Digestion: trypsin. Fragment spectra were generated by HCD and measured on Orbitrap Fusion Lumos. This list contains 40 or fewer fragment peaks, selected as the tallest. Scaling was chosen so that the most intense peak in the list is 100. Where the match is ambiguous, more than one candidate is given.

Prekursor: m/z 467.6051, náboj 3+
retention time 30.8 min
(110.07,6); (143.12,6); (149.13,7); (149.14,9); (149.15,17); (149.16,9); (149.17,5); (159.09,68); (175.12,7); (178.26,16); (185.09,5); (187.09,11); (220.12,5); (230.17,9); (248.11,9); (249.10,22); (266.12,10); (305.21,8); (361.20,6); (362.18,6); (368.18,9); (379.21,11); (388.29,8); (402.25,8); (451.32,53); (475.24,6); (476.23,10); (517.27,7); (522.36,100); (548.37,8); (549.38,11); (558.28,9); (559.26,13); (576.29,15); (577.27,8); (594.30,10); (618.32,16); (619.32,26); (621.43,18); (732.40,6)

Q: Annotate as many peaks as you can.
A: 451.32 = y1, 522.36 = y2, 621.43 = y3, 266.12 = b2, 379.21 = b3, 594.30 = b5, 248.11 = b2-H2O, 249.10 = b2-NH3, 361.20 = b3-H2O, 362.18 = b3-NH3, 475.24 = b4-H2O, 476.23 = b4-NH3, 576.29 = b5-H2O, 577.27 = b5-NH3, 110.07 = imm H, 159.09 = imm W, 305.21 = tag ion

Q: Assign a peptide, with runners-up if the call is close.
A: QHINTWVAK[TMTpro]
Confidence: very high

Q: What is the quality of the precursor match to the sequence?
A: By calculation the m/z is 467.6038, which means an error of +2.7 ppm.

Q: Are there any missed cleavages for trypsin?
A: Missed sites: 0.

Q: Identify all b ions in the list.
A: b2, b3 and b5.